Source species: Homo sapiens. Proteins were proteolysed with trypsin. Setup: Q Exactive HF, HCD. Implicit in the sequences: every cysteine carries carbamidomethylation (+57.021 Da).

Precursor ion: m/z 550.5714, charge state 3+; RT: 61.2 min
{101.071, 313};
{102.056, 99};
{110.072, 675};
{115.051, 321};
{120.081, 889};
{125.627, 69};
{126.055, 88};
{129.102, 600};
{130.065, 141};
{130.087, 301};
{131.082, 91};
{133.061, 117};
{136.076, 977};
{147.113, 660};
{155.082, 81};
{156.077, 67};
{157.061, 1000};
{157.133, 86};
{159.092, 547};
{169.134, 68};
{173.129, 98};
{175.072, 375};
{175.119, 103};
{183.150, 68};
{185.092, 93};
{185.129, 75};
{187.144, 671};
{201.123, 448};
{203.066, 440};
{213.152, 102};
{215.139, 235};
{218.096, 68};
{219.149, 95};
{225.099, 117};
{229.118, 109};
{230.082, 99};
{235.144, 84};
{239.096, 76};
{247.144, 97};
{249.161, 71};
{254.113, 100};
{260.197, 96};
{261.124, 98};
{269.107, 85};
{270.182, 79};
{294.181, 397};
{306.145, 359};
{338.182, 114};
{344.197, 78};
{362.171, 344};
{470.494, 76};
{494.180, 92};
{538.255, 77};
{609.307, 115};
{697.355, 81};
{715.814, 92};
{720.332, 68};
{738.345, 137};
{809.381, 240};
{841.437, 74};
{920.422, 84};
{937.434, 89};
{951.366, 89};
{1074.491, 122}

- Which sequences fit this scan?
  SDQNMHQAEEWFK (prob. 99%)

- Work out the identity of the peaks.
  imm Q = 101.071 | imm E = 102.056 | imm H = 110.072 | imm F = 120.081 | y1-H2O = 129.102 | y1-NH3 = 130.087 | y1 = 147.113 | imm W = 159.092 | a2 = 175.072 | b2 = 203.066 | y2 = 294.181 | y4 = 609.307 | y11-NH3++ = 715.814 | y5-H2O = 720.332 | y5 = 738.345 | y6 = 809.381 | y7-NH3 = 920.422 | y7 = 937.434 | y8 = 1074.491